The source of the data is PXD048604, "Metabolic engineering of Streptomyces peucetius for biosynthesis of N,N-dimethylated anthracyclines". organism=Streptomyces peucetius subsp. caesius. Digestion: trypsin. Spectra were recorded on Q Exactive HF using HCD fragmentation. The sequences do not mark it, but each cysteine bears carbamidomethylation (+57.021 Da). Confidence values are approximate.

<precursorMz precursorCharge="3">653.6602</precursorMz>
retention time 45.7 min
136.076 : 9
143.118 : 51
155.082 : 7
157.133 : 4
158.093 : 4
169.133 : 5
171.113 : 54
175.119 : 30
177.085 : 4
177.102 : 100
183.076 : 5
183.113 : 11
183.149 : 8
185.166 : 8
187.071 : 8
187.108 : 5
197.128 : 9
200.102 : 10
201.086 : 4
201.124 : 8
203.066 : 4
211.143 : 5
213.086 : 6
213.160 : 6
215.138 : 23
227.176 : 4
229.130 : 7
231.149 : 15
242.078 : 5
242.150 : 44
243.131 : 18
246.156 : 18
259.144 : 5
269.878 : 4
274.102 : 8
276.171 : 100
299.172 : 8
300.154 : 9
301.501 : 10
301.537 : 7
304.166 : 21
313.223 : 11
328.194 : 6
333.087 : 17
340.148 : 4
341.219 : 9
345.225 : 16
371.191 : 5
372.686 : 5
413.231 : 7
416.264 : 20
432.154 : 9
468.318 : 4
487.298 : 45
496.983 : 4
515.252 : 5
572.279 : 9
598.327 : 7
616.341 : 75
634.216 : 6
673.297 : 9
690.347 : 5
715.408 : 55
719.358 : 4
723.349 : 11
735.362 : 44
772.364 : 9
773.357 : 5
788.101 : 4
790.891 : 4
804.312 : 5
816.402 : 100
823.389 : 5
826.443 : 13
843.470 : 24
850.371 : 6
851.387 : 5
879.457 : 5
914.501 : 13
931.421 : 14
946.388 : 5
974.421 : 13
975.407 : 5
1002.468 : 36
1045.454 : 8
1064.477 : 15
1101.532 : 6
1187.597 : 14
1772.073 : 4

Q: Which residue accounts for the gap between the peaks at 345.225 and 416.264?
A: A residue mass of 71.037, that of alanine (A), matches the observed gap of 71.039.

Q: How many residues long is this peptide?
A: It has 20 residues.

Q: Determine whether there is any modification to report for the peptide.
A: Nope.

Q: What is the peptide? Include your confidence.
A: AVAVGCDVSDAAQVEAAVAR
Match confidence: 0.99
Competing matches: none found

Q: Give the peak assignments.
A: a2 143.118 | y1-17 158.093 | b2 171.113 | y1 175.119 | y2-17 229.130 | b3 242.150 | y2 246.156 | internal SDA 274.102 | internal AQV 299.172 | internal VEA 300.154 | a4 313.223 | y3-17 328.194 | internal GCD 333.087 | b4 341.219 | y3 345.225 | internal VEAA 371.191 | y8-18^2 413.231 | y4 416.264 | internal VGCD 432.154 | y5 487.298 | y6-18 598.327 | y6 616.341 | b7 673.297 | y7 715.408 | b8 772.364 | y8-17 826.443 | y8 843.470 | y9 914.501 | b10 974.421 | b11 1045.454 | y12 1187.597